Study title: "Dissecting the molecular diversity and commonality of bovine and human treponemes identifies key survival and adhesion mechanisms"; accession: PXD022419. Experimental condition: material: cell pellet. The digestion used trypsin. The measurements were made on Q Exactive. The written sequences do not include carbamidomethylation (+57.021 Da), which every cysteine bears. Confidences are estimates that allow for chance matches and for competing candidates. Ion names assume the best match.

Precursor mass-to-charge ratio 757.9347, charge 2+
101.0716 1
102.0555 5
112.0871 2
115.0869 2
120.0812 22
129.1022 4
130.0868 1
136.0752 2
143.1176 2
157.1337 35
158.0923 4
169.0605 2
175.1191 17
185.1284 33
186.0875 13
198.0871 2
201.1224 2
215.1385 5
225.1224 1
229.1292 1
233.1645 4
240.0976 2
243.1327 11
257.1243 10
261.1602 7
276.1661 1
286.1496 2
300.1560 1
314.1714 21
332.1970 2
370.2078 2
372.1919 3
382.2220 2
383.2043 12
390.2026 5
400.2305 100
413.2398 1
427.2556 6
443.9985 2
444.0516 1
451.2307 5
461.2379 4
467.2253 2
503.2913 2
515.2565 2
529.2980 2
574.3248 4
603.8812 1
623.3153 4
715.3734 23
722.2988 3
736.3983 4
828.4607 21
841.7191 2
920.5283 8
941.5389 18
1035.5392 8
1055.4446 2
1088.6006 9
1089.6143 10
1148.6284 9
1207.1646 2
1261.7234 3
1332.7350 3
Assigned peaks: {"y1": 175.1191, "y3": 400.2305, "y4": 515.2565, "y6": 715.3734, "y7": 828.4607, "y8": 941.5389, "y9": 1088.6006, "b2": 185.1284, "b3": 314.1714, "b4": 427.2556, "b5": 574.3248, "y1-NH3": 158.0923, "y2-NH3": 286.1496, "y3-H2O": 382.2220, "y3-NH3": 383.2043, "a2": 157.1337, "internal IS": 201.1224, "internal IE-CO": 215.1385, "internal IE-H2O": 225.1224, "internal LF-CO": 233.1645, "internal IE": 243.1327, "internal LF": 261.1602, "internal ELF-H2O": 372.1919, "internal ELF": 390.2026, "immonium Q": 101.0716, "immonium E": 102.0555, "immonium R-NH3": 112.0871, "immonium F": 120.0812}
Assignment: AIELFLISLDPQR [0.99]
Elemental formula: C70H115N17O20; Precursor mass error: +2.9 ppm; Matched intensity: 75%; Source protein: Alcohol dehydrogenase, iron-dependent (FUT82_01120, A0A0B7GWS6); Location: 218-230